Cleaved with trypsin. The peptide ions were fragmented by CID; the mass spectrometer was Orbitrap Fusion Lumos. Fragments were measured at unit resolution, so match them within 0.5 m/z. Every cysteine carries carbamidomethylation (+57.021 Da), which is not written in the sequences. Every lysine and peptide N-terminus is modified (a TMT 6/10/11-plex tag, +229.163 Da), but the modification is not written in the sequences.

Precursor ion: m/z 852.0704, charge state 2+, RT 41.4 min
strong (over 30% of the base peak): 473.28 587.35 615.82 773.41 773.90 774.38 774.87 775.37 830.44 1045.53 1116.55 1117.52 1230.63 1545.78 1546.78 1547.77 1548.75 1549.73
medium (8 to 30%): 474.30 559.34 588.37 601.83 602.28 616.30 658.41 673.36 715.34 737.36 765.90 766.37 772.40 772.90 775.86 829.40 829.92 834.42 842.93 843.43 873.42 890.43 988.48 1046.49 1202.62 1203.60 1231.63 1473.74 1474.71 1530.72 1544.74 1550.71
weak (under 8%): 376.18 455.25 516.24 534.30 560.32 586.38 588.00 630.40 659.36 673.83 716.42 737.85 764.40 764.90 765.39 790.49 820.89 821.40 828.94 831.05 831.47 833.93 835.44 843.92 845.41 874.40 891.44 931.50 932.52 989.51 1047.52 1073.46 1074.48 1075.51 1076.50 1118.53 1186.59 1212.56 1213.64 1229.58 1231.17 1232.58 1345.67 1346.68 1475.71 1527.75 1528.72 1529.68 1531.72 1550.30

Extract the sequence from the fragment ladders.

Precursor record: m/z 852.0704 | charge 2+ | neutral mass 1702.126 Da.

y-ion ladder, read starting at the C-terminus, from H2O plus a proton (19.018):
y1 376.18: +357.16 = K(+229.16)
y2 473.28: +97.10 = P
y3 830.44: +357.16 = K(+229.16)
y4 931.50: +101.06 = T
y5 988.48: +56.98 = G
y6 1045.53: +57.05 = G
y7 1116.55: +71.02 = A
Gap from the last y ion to MH+: 586.58 = K(+229.16) with the terminal +229.16

b ions: N-terminus first, starting mass one proton (1.007):
b1 587.35: +586.34 = K(+229.16) with the terminal +229.16
b2 658.41: +71.06 = A
b3 715.34: +56.93 = G
b4 772.40: +57.06 = G
b5 873.42: +101.02 = T
b6 1230.63: +357.21 = K(+229.16)
Delta (MH+ - H2O - last b): 454.49 = a gap that may be K(+229.16) + P (this step gives no order)

Assigned peptide KAGGTKPK, theoretical mass 1702.128 Da.

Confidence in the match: very strong
Ions assigned:
mz,ion
473.28,y2
1116.55,y7
587.35,b1
1230.63,b6
1117.52,y7 iso1
1045.53,y6
830.44,y3
615.82,b6(2+)
658.41,b2
1046.49,y6 iso1
842.93,precursor-H2O(2+)
474.30,y2 iso1
988.48,y5
559.34,a1
715.34,b3
873.42,b5
772.40,b4
630.40,a2
989.51,y5 iso1
376.18,y1
455.25,y2-H2O
931.50,y4
659.36,b2 iso1
874.40,b5 iso1
1212.56,b6-H2O
716.42,b3 iso1
932.52,y4 iso1
845.41,a5